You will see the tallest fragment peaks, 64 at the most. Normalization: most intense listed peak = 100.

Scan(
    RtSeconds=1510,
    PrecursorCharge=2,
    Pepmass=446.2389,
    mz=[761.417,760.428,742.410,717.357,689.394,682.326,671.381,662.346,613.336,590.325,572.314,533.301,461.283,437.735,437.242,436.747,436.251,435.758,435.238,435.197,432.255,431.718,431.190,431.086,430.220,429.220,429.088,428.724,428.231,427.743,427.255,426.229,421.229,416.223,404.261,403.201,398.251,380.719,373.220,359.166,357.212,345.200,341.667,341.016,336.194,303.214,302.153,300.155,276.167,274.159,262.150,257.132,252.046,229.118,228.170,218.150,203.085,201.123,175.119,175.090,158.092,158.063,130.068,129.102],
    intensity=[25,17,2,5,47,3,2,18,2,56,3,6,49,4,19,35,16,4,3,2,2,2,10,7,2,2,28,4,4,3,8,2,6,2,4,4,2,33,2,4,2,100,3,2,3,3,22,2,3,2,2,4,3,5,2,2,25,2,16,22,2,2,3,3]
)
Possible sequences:
* MAVEGTKR [firm, 99%]
Chemical formula: C36H66N12O12S
Explained intensity: 62%
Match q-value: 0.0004
Fragment ions: y1-NH3 (158.092), a2 (175.090), y1 (175.119), int. VE-CO (201.123), b2 (203.085), int. VE (229.118), a3 (274.159), int. AVE (300.155), b3 (302.153), y2 (303.214), y6-H2O 2+ (336.194), y6 2+ (345.200), y7 2+ (380.719), y3 (404.261), y4 (461.283), y5-H2O (572.314), y5 (590.325), y6-H2O (671.381), y6 (689.394), b7 (717.357), y7 (760.428)

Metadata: Conditions of this sample: organism: acid mine drainage microbial community; material: biofilm; time: time point 0; setting: laboratory bioreactor, 40 °C, aerobic. The digesting enzyme was trypsin. Instrument: LTQ Orbitrap Velos (fragmentation by CID).